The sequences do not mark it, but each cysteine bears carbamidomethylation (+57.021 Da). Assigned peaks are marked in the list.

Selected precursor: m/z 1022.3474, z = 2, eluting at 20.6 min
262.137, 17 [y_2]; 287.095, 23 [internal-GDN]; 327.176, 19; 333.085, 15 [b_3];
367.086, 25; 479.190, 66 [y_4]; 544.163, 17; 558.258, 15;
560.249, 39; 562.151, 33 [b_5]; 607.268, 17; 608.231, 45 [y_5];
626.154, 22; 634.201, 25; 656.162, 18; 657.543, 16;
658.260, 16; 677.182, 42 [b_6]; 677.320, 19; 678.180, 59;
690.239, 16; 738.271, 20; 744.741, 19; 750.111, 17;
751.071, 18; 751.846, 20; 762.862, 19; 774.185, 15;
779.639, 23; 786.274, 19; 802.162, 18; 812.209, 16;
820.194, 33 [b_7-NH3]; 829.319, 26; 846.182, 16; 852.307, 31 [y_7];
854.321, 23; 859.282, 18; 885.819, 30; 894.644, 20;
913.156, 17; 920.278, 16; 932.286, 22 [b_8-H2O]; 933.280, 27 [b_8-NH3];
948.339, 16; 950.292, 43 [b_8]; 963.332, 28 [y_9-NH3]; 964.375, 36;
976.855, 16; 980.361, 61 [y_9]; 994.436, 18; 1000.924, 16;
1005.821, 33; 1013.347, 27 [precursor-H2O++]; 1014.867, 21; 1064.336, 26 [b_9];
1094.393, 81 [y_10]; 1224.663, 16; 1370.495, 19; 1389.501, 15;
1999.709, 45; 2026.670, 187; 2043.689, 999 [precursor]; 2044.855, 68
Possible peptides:
- CDGDNDCLNGADEEGCDK (99%)
Modifications: only the fixed ones
Elemental formula: C74H114N24O38S3
Calculated monoisotopic mass: 2042.6888 Da
Precursor mass error: -4.2 ppm
Matched intensity: 57%
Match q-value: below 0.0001
Measured neutral mass: 2042.680 Da

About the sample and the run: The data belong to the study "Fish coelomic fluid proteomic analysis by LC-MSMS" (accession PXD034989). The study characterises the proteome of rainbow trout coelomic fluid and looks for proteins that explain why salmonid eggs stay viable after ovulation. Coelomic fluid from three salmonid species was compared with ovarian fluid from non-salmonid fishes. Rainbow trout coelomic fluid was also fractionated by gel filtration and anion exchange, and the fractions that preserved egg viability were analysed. Proteins were subjected to digestion with trypsin. Data acquired on timsTOF Pro.